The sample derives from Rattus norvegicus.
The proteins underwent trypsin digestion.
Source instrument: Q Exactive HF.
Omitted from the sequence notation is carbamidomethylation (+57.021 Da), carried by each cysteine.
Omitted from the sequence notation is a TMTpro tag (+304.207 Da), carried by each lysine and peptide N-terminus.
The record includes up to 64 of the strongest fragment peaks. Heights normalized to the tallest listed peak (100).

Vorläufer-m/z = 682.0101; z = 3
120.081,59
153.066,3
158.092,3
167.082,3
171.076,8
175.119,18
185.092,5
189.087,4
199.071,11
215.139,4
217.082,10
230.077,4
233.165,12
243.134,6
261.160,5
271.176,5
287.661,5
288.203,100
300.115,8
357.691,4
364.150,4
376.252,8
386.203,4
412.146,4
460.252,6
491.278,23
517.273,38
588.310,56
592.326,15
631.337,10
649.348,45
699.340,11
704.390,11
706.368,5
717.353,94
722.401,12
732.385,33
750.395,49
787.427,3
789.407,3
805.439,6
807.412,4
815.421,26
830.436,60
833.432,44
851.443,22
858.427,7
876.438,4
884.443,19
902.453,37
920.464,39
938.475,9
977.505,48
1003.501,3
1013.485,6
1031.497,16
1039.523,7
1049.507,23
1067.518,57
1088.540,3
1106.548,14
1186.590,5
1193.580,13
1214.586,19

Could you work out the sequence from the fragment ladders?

Precursor at m/z 682.0101 and 3+, hence neutral mass 2043.008 Da.

y series, reading in from the C-terminus, initial value water plus a proton (19.018):
y1 175.119: +156.101 = R
y2 288.203: +113.084 = L/I
y4 460.252: +172.049 = perhaps D + G (order unknown)
y5 517.273: +57.021 = G
y6 588.310: +71.037 = A
y7 717.353: +129.043 = E
y8 830.436: +113.083 = L/I
y9 977.505: +147.069 = F
y10 1106.548: +129.043 = E
y11 1193.580: +87.032 = S
From the last y ion to the whole peptide (MH+): 850.44 = a stretch that the mass alone does not identify

b series (read from the N-terminus; start 1.007, a proton):
b1 376.252: +375.245 = A with the terminal +304.21
b2 491.278: +115.026 = D
b3 592.326: +101.048 = T
b4 649.348: +57.022 = G
b5 750.395: +101.047 = T
b6 851.443: +101.048 = T
b7 938.475: +87.032 = S
b8 1067.518: +129.043 = E
b9 1214.586: +147.068 = F

So far the sequence reads ADTGTTSEFLEAG(172.049 Da)LR, with masses in place of the unread parts. Each L may be isoleucine.

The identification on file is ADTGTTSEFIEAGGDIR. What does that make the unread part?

172.049 Da is GD, whose residues add up to 172.048.
Its calculated mass is 2043.008 Da, and the precursor gives 2043.008.

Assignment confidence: 99%
Peaks accounted for:
| m/z | ion |
|---|---|
| 175.119 | y1 |
| 288.203 | y2 |
| 460.252 | y4 |
| 517.273 | y5 |
| 588.310 | y6 |
| 717.353 | y7 |
| 830.436 | y8 |
| 977.505 | y9 |
| 1106.548 | y10 |
| 1193.580 | y11 |
| 376.252 | b1 |
| 491.278 | b2 |
| 592.326 | b3 |
| 649.348 | b4 |
| 750.395 | b5 |
| 851.443 | b6 |
| 938.475 | b7 |
| 1067.518 | b8 |
| 1214.586 | b9 |
| 158.092 | y1-NH3 |
| 271.176 | y2-NH3 |
| 386.203 | y3-NH3 |
| 699.340 | y7-H2O |
| 1088.540 | y10-H2O |
| 631.337 | b4-H2O |
| 732.385 | b5-H2O |
| 833.432 | b6-H2O |
| 920.464 | b7-H2O |
| 1049.507 | b8-H2O |
| 722.401 | a5 |
| 1039.523 | a8 |
| 1186.590 | a9 |
| 171.076 | int TS-H2O |
| 189.087 | int TS |
| 199.071 | int DT-H2O |
| 215.139 | int IE-CO |
| 217.082 | int DT |
| 230.077 | int GGD |
| 233.165 | int FI-CO |
| 243.134 | int IE |
| 261.160 | int FI |
| 364.150 | int SEF |
| 120.081 | imm(F) |